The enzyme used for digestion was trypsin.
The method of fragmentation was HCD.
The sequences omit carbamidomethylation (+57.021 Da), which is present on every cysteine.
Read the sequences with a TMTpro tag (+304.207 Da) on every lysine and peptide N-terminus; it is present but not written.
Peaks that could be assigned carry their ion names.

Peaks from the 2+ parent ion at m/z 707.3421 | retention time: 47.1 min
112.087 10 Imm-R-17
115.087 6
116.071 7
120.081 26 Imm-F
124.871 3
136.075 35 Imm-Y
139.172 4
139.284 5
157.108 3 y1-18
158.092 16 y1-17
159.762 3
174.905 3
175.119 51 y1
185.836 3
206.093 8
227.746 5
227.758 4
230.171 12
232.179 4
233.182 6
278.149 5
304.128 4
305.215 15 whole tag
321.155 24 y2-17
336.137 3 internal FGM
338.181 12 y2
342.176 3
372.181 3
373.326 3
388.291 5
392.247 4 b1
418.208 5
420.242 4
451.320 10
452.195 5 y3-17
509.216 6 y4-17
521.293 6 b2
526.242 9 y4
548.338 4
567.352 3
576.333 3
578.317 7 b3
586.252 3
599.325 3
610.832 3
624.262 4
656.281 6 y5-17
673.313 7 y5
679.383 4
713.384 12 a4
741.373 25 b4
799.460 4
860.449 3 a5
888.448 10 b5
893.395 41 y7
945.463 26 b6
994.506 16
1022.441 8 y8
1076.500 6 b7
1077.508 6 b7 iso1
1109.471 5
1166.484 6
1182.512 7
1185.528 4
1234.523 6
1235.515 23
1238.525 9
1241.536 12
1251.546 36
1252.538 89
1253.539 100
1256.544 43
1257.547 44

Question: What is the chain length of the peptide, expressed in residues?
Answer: It contains 9 residues.

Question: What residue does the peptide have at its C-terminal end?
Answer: It is arginine (R).

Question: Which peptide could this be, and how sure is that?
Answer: SEGYFGMYR (confidence 99%)

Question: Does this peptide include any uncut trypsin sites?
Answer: No site was missed.

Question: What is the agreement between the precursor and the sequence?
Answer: m/z (calc) = 707.3432; error = -1.6 ppm.